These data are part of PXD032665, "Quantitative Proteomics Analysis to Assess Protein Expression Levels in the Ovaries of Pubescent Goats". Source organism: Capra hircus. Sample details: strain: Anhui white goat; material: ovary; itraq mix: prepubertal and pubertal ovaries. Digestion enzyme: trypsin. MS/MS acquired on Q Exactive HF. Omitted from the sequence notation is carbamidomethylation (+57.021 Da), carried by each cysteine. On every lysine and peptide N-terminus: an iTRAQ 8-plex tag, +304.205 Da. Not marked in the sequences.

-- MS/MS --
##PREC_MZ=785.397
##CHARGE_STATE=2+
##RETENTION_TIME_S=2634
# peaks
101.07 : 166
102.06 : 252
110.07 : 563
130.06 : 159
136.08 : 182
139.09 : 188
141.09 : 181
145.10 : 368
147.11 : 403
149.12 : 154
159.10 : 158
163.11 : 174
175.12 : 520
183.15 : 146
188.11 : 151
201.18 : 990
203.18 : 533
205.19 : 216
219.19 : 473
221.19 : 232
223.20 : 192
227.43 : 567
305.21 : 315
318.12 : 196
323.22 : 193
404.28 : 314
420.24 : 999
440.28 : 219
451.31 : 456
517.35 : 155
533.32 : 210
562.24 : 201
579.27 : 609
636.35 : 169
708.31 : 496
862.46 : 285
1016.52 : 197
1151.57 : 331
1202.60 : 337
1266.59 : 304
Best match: DLLTDEPFCR (near certain)
Modified residues: only the fixed ones; Formula: C61[13C]7H108N17[15N]O22S; Calculated monoisotopic mass: 1568.7811 Da; Share of listed intensity explained: 29%; Cleavages seen: 5 of 9; Neutral mass: 1568.779 Da
Fragment annotation: {"420.24": "b1", "579.27": "y4", "175.12": "y1", "708.31": "y5", "305.21": "cleaved tag", "102.06": "imm(E)", "533.32": "b2", "562.24": "y4-NH3", "318.12": "y2-NH3"}